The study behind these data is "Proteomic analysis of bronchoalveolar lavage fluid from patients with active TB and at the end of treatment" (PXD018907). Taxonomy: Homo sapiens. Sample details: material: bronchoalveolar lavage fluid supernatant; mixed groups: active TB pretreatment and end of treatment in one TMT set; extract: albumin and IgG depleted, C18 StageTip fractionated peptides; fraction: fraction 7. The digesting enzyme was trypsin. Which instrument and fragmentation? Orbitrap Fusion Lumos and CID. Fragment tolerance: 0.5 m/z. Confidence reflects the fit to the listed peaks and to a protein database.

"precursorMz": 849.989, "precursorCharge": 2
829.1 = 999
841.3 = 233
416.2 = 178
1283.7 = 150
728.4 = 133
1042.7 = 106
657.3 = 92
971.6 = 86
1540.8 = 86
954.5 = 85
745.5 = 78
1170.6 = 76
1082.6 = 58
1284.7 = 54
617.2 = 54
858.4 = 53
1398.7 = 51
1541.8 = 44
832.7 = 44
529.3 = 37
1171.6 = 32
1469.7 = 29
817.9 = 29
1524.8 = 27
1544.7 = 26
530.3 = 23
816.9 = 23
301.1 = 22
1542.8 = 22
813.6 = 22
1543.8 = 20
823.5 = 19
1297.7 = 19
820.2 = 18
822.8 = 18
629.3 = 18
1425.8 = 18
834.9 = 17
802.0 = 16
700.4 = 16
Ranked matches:
1) [+229.1629]-ADLQALLQSGAQVR 99%
Chemical formula: C70[13C]4H128N21[15N]O23
Matched intensity: 48%
Bond coverage: 12 of 13
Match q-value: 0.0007
Protein: 5'-3' exonuclease PLD3 (PLD3, Q8IV08)
Residues: 175-188
Termini: one end was not made by the enzyme
Residues whose order the peaks leave open: G10-A11
Fragment ions: 530.3 [y5]; 617.2 [y6]; 745.5 [y7]; 858.4 [y8]; 971.6 [y9]; 1042.7 [y10]; 1170.6 [y11]; 1283.7 [y12]; 1398.7 [y13]; 301.1 [b1]; 416.2 [b2]; 529.3 [b3]; 657.3 [b4]; 728.4 [b5]; 954.5 [b7]; 1082.6 [b8]; 1297.7 [b11]; 1425.8 [b12]; 1524.8 [b13]; 823.5 [b6-18]; 629.3 [a4]; 700.4 [a5]; 813.6 [a6]; 1171.6 [y11 M+1]; 1284.7 [y12 M+1]